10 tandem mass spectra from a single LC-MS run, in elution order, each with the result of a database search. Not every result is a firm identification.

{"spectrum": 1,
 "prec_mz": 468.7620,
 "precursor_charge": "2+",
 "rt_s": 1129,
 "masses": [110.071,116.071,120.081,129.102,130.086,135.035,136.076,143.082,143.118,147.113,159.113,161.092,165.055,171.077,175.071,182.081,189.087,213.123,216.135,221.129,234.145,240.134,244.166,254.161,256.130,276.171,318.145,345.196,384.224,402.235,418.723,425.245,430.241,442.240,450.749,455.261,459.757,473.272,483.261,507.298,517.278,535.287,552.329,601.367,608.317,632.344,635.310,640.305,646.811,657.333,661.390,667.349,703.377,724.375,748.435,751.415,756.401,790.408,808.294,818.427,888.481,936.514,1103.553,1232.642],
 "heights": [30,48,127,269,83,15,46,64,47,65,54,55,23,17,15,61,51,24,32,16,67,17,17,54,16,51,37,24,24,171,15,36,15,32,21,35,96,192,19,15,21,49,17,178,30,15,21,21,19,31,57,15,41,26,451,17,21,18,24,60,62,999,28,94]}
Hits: {"STFKAPASK": "very high"}
Formula: C42H69N11O13 | Theoretical neutral mass: 935.5076 Da | Bond coverage: 8 of 8 | Protein: BAR/IMD domain-containing adapter protein 2-like 1 (BAIAP2L1, Q9UHR4) | Residues: 460-468
Peak assignments: 147.113 [y1], 234.145 [y2], 402.235 [y4], 473.272 [y5], 601.367 [y6], 748.435 [y7], 425.245 [y8^2], 189.087 [b2], 535.287 [b5], 632.344 [b6], 703.377 [b7], 790.408 [b8], 129.102 [y1-H2O], 130.086 [y1-NH3], 216.135 [y2-H2O], 384.224 [y4-H2O], 455.261 [y5-H2O], 171.077 [b2-H2O], 318.145 [b3-H2O], 517.278 [b5-H2O], 161.092 [a2], 459.757 [precursor-H2O^2], 936.514 [precursor], 240.134 [int APA], 256.130 [int PAS], 276.171 [int FK], 120.081 [imm F]

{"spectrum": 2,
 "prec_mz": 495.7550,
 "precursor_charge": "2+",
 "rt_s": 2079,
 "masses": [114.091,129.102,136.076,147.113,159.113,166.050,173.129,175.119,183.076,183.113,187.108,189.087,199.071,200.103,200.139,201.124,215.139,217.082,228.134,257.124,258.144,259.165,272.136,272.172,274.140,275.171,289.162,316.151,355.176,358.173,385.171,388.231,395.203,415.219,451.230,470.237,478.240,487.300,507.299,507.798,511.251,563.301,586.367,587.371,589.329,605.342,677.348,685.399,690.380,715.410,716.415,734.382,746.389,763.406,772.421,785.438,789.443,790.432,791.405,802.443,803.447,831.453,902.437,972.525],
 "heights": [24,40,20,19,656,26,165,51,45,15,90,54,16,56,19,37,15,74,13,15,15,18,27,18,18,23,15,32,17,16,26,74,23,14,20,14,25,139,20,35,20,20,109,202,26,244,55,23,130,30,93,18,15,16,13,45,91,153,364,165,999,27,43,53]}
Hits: {"AQGEPLGYR": "very high"}
Formula: C43H67N13O14 | Theoretical neutral mass: 989.4930 Da | Bond coverage: 5 of 8 | Protein: Catenin beta-1 (CTNNB1, P35222) | Residues: 702-710
Peak assignments: 175.119 [y1], 395.203 [y3], 605.342 [y5], 734.382 [y6], 791.405 [y7], 200.103 [b2], 257.124 [b3], 902.437 [y8-NH3], 451.230 [y8-H2O^2], 183.076 [b2-NH3], 136.076 [imm Y]
Probably co-isolated: SVSEVVVNR (2+, m/z 494.78): 187.108 [b2], 274.140 [b3], 289.162 [y2], 388.231 [y3], 487.300 [y4], 586.367 [y5], 715.410 [y6], 802.443 [y7]

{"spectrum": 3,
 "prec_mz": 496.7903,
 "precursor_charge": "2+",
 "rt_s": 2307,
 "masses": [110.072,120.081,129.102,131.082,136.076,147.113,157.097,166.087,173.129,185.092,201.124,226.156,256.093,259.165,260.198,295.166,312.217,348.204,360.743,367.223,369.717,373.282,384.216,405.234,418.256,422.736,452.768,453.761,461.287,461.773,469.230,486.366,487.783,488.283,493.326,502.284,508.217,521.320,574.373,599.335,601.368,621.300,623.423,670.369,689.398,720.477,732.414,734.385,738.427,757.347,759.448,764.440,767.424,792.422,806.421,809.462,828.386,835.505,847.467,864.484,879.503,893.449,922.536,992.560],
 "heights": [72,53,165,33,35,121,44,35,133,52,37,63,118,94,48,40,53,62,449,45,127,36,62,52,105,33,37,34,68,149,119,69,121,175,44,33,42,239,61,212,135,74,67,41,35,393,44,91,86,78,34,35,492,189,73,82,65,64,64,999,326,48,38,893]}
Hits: {"KPPAPPVRM": "very high"}
Formula: C45H77N13O10S | Theoretical neutral mass: 991.5637 Da | Bond coverage: 6 of 8 | Protein: Serine/threonine-protein kinase PAK 2 (PAK2, Q13177) | Residues: 10-18
Peak assignments: 405.234 [y3], 502.284 [y4], 599.335 [y5], 670.369 [y6], 767.424 [y7], 384.216 [y7^2], 864.484 [y8], 226.156 [b2], 487.783 [precursor-H2O^2], 488.283 [precursor-NH3^2]
Probably co-isolated: ASDPHIIIK (2+, m/z 497.29): 147.113 [y1], 260.198 [y2], 373.282 [y3], 486.366 [y4], 508.217 [b5], 621.300 [b6], 623.423 [y5], 720.477 [y6], 734.385 [b7], 835.505 [y7], 847.467 [b8], 922.536 [y8]

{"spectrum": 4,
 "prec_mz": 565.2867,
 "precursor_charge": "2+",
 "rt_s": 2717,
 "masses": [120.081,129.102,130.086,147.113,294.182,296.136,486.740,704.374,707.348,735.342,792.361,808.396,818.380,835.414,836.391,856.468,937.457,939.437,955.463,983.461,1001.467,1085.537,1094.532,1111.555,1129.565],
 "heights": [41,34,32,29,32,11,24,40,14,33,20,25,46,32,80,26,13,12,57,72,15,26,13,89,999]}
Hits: {"GTDRTGFTFK": "high"}
Formula: C50H76N14O16 | Theoretical neutral mass: 1128.5564 Da | Bond coverage: 4 of 9 | Protein: DNA replication licensing factor MCM5 (MCM5, P33992) | Residues: 45-54
Peak assignments: 147.113 [y1], 294.182 [y2], 856.468 [y7], 735.342 [b7], 836.391 [b8], 983.461 [b9], 129.102 [y1-H2O], 130.086 [y1-NH3], 818.380 [b8-H2O], 707.348 [a7], 808.396 [a8], 955.463 [a9], 1129.565 [precursor], 120.081 [imm F]

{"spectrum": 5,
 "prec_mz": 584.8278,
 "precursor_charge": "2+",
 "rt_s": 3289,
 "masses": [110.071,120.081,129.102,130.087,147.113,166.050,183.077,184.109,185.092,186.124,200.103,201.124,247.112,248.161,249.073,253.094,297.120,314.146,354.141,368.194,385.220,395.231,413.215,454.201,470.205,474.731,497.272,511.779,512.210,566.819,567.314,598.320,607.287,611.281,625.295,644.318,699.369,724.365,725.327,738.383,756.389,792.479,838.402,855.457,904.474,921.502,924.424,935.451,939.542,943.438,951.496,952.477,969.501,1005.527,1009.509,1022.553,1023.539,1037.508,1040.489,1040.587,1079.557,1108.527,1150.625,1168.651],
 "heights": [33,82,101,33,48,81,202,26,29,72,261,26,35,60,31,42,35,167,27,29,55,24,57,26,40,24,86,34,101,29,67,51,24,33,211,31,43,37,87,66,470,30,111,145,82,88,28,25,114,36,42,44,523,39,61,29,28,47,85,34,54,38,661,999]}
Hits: {"QTFQRIFTK": "high"}
Formula: C54H85N15O14 | Theoretical neutral mass: 1167.6400 Da | Bond coverage: 6 of 8 | Protein: Protein transport protein Sec23B (SEC23B, Q15437) | Residues: 386-394
Peak assignments: 147.113 [y1], 248.161 [y2], 395.231 [y3], 792.479 [y6], 939.542 [y7], 1040.587 [y8], 921.502 [b7], 1022.553 [b8], 511.779 [b8^2], 129.102 [y1-H2O], 130.087 [y1-NH3], 644.318 [b5-NH3], 904.474 [b7-NH3], 1005.527 [b8-NH3], 1168.651 [precursor], 120.081 [imm F]
Probably co-isolated: AQNVGTTHDLL (2+, m/z 584.80): 200.103 [b2], 314.146 [b3], 413.215 [b4], 497.272 [y4], 598.320 [y5], 699.369 [y6], 756.389 [y7], 855.457 [y8], 924.424 [b9], 969.501 [y9], 1037.508 [b10]

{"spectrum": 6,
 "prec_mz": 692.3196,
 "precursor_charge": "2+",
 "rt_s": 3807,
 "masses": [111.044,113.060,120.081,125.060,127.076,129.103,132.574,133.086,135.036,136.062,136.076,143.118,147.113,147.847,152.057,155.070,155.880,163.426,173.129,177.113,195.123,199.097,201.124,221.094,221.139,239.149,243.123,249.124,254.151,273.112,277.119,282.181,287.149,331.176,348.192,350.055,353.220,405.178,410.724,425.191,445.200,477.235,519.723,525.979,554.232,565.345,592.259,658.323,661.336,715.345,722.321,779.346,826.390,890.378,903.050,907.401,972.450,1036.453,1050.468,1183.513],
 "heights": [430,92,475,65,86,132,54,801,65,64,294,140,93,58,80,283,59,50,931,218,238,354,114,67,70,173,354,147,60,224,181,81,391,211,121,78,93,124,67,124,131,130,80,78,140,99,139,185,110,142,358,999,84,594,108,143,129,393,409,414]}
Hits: {"SIFEQGPAEMM[Oxidation]K": "low", "SIFEQGPAEM[Oxidation]MK": "low"}
The fragments leave the site open.
Protein: DNA-directed RNA polymerase III subunit RPC4 (POLR3D, P05423) | Residues: 107-118
Peak assignments, taking the likeliest candidate: 147.113 [y1], 425.191 [y3], 554.232 [y4], 722.321 [y6], 779.346 [y7], 907.401 [y8], 1036.453 [y9], 1183.513 [y10], 592.259 [y10^2], 201.124 [b2], 348.192 [b3], 477.235 [b4], 129.103 [y1-H2O], 277.119 [y2-NH3], 658.323 [y6-CH4SO], 715.345 [y7-CH4SO], 890.378 [y8-NH3], 445.200 [y8-H2O^2], 972.450 [y9-CH4SO], 173.129 [a2], 405.178 [int FEQ], 120.081 [imm F]

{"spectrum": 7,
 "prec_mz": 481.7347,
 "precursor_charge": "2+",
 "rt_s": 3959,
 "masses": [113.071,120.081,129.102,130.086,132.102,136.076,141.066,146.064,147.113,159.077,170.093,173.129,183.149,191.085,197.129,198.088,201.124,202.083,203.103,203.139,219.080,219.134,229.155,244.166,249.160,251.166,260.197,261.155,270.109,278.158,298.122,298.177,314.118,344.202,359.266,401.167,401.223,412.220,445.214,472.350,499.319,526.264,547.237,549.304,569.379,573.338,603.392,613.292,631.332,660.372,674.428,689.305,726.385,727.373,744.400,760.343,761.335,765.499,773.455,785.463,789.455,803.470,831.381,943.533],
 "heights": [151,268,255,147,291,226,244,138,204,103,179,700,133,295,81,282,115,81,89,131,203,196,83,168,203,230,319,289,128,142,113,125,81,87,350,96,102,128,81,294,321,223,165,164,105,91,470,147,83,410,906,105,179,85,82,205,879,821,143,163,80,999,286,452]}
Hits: {"MSPLSNNSL": "high"}
Formula: C39H67N11O15S | Theoretical neutral mass: 961.4539 Da | Bond coverage: 3 of 8
Peak assignments: 132.102 [y1], 219.134 [y2], 219.080 [b2], 201.124 [y2-H2O], 726.385 [y7-H2O], 298.122 [b3-H2O], 191.085 [a2]
Probably co-isolated: GTEAMLVLK (2+, m/z 481.27): 147.113 [y1], 159.077 [b2], 260.197 [y2], 359.266 [y3], 472.350 [y4], 603.392 [y5], 674.428 [y6], 803.470 [y7]

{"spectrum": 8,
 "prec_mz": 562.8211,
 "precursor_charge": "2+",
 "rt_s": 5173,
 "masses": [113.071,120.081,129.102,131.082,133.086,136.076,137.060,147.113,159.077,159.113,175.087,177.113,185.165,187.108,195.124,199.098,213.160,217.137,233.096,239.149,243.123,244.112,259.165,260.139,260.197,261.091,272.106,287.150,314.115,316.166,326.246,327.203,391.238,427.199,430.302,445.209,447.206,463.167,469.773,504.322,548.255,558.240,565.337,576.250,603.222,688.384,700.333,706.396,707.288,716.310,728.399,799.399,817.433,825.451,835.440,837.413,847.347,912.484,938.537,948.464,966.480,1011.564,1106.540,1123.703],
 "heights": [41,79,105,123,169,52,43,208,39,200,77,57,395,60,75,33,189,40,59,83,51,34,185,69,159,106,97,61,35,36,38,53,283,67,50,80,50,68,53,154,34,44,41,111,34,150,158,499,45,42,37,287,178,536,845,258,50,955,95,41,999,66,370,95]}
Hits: {"IVLVENFYK": "very high"}
Formula: C55H85N11O14 | Theoretical neutral mass: 1123.6277 Da | Bond coverage: 4 of 8 | Protein: Protein S100-A16 (S100A16, Q96FQ6) | Residues: 13-21
Peak assignments: 147.113 [y1], 700.333 [y5], 799.399 [y6], 912.484 [y7], 213.160 [b2], 326.246 [b3], 129.102 [y1-H2O], 185.165 [a2], 120.081 [imm F], 136.076 [imm Y]

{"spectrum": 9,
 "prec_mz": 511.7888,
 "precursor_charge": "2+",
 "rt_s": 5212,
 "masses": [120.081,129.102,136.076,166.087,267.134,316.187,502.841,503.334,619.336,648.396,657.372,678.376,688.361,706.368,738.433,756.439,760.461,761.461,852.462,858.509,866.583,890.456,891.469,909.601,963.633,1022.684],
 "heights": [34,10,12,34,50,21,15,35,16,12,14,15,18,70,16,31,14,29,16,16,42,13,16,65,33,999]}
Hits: {"VAKWATVTF": "very high"}
Formula: C50H75N11O12 | Theoretical neutral mass: 1021.5597 Da | Bond coverage: 4 of 8 | Protein: Dual E2 ubiquitin-conjugating enzyme/E3 ubiquitin-protein ligase BIRC6 (BIRC6, Q9NR09) | Residues: 213-221
Peak assignments: 166.087 [y1], 267.134 [y2], 852.462 [y7], 657.372 [b6], 756.439 [b7], 738.433 [b7-H2O], 120.081 [imm F]

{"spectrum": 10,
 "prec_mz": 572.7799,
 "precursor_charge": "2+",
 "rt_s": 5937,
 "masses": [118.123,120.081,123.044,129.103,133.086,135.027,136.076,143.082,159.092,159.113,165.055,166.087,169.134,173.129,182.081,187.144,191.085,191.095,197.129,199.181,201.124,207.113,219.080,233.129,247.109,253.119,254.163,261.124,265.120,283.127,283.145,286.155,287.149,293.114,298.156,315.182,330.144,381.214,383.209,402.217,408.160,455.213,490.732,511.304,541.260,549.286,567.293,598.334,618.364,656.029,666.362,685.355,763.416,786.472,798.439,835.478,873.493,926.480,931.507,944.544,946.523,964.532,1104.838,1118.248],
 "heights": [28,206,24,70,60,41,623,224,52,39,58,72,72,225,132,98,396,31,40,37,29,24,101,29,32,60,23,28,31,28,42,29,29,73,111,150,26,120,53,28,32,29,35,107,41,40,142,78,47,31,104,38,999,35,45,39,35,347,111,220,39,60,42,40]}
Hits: {"SMYPVWKSF": "very high"}
Formula: C56H77N11O13S | Theoretical neutral mass: 1143.5423 Da | Bond coverage: 7 of 8 | Protein: F-BAR and double SH3 domains protein 2 (FCHSD2, O94868) | Residues: 82-90
Peak assignments: 166.087 [y1], 253.119 [y2], 381.214 [y3], 567.293 [y4], 666.362 [y5], 763.416 [y6], 926.480 [y7], 219.080 [b2], 549.286 [y4-H2O], 191.085 [a2], 169.134 [int PV-CO], 197.129 [int PV], 233.129 [int YP-CO], 261.124 [int YP], 286.155 [int VW], 315.182 [int WK], 383.209 [int PVW], 402.217 [int WKS], 511.304 [int PVWK], 598.334 [int PVWKS], 120.081 [imm F], 136.076 [imm Y], 159.092 [imm W]

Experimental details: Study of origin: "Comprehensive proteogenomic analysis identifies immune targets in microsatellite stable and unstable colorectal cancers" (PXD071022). Sampled organism(s): Homo sapiens. Sample conditions: material: primary tumor tissue (colon); clinical group: colorectal adenocarcinoma; extract: HLA class I peptides (W6/32 immunoprecipitation). The peptides went into the measurement without being digested by a protease. Spectra from Orbitrap Ascend.